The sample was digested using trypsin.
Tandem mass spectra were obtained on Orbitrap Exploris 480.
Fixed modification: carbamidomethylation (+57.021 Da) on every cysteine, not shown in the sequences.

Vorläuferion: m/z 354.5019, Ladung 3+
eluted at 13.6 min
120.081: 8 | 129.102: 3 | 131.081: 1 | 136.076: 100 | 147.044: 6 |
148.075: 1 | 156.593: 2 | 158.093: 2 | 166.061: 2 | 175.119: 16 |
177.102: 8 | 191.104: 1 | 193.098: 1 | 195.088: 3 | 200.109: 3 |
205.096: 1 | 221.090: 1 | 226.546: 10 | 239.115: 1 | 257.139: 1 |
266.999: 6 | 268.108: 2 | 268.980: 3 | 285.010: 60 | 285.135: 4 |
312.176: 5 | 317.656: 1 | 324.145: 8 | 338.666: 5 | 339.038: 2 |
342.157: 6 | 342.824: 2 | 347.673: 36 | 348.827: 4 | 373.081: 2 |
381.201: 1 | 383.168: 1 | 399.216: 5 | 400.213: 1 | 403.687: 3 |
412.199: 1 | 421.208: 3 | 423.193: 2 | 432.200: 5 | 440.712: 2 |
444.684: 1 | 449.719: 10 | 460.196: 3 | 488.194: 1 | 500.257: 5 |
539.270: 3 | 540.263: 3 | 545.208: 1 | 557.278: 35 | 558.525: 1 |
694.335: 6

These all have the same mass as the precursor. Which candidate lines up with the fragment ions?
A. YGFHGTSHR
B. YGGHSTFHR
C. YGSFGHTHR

It's A: YGFHGTSHR. Per candidate, the matched b and y ions number 12 for A, 6 for B and 6 for C.

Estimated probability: 0.99
Peak assignments: 175.12 y1, 312.18 y2, 156.59 y2 2+, 399.22 y3, 200.11 y3 2+, 500.26 y4, 557.28 y5, 694.34 y6, 347.67 y6 2+, 421.21 y7 2+, 449.72 y8 2+, 221.09 b2, 158.09 y1-NH3, 381.20 y3-H2O, 191.10 y3-H2O 2+, 539.27 y5-H2O, 338.67 y6-H2O 2+, 412.20 y7-H2O 2+, 440.71 y8-H2O 2+, 193.10 a2, 348.83 prec-NH3 3+, 177.10 int(GF-CO), 195.09 int(HG), 205.10 int(GF), 257.14 int(FH-CO), 285.14 int(FH), 342.16 int(GFH), 383.17 int(HGTS), 120.08 Imm-F, 136.08 Imm-Y